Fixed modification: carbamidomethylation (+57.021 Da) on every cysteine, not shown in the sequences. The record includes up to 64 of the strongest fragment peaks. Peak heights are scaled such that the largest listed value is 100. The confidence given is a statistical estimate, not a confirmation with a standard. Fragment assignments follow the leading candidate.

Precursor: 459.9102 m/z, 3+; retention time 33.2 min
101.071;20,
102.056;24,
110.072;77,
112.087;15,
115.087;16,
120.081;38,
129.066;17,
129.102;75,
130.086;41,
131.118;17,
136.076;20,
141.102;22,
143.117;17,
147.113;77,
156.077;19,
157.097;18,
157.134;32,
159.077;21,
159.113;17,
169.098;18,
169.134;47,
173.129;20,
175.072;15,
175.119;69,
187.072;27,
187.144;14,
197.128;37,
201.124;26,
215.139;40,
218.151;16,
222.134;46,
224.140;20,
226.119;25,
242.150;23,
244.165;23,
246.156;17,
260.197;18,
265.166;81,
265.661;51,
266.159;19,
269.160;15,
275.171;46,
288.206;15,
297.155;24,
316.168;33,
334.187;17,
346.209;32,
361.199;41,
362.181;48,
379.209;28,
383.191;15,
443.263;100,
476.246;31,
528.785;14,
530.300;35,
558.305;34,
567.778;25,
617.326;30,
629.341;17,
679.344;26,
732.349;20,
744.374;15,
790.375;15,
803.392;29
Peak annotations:
147.113,y1 +K
218.151,y2 +A
275.171,y3 +G
346.209,y4 +A
443.263,y5 +P
222.134,y5++
530.300,y6 +S
617.326,y7 +S
732.349,y8 +D
803.392,y9 +A
242.150,b2 +QL
379.209,b3 +H
129.102,y1-H2O
130.086,y1-NH3
201.124,y2-NH3
224.140,b2-H2O
361.199,b3-H2O
362.181,b3-NH3
558.305,b5-NH3
629.341,b6-NH3
744.374,b7-NH3
101.071,a1
129.066,AG internal
141.102,PA-CO internal
159.077,AD-CO internal
169.098,PA internal
169.134,PV-CO internal
175.072,SS internal
187.072,AD internal
197.128,PV internal
226.119,PAG internal
297.155,PAGA internal
334.187,HPV internal
383.191,PVAD internal
110.072,imm(H)
Candidate peptides:
1. QLHPVADSSPAGAK (99%)
Modifications: none; Calculated monoisotopic mass: 1376.7048 Da; Cleavages seen: 11 of 13; Precursor neutral mass: 1376.709 Da; Stretches of unproven order: Q1-L2, P4-V5

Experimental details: The sample material stems from Homo sapiens. Recorded for this sample: material: colorectal tissue, microdissected cells (FFPE); clinical group: adenoma. The peptide ions were fragmented by HCD.